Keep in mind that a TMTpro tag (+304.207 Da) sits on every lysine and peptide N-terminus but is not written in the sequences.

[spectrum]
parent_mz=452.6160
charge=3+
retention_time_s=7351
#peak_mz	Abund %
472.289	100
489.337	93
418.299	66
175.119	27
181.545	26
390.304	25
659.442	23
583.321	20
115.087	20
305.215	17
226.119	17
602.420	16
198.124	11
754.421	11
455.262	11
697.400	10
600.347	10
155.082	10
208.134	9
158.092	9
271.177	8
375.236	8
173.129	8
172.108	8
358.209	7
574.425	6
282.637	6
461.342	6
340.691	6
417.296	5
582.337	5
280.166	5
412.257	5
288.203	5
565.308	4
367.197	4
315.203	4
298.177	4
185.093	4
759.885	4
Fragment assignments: 175.119 is y1+; 288.203 is y2+; 375.236 is y3+; 472.289 is y4+; 600.347 is y5+; 697.400 is y6+; 754.421 is y7+; 418.299 is b1+; 489.337 is b2+; 602.420 is b3+; 659.442 is b4+; 158.092 is y1-NH3+; 271.177 is y2-NH3+; 358.209 is y3-NH3+; 455.262 is y4-NH3+; 582.337 is y5-H2O+; 583.321 is y5-NH3+; 340.691 is y6-NH3++; 390.304 is a1+; 461.342 is a2+; 574.425 is a3+; 155.082 is internal GP; 185.093 is internal PS; 198.124 is internal PQ-CO; 226.119 is internal PQ; 280.166 is internal PSL-H2O; 298.177 is internal PSL; 305.215 is cleaved tag
Putative peptide: LALGPQPSLR
Certainty: 99%
Alternative assignments: n/a
Monoisotopic mass: 1354.8257 Da
Mass error: +0.3 ppm
Explained intensity: 84%
Bond coverage: 9 of 9
Protein match: SH3 and multiple ankyrin repeat domains protein 1 (Shank1, D3YZU1)
Species: Mus musculus
Precursor neutral mass: 1354.826 Da

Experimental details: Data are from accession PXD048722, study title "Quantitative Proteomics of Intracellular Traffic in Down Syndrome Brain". The sample was taken from Mus musculus. Conditions of this sample: strain: Ts65Dn x B6C3F1 offspring; material: cerebral cortex synaptic fraction; extract: Triton-insoluble synaptic fraction. For digestion, trypsin was used. MS instrument: Orbitrap Fusion.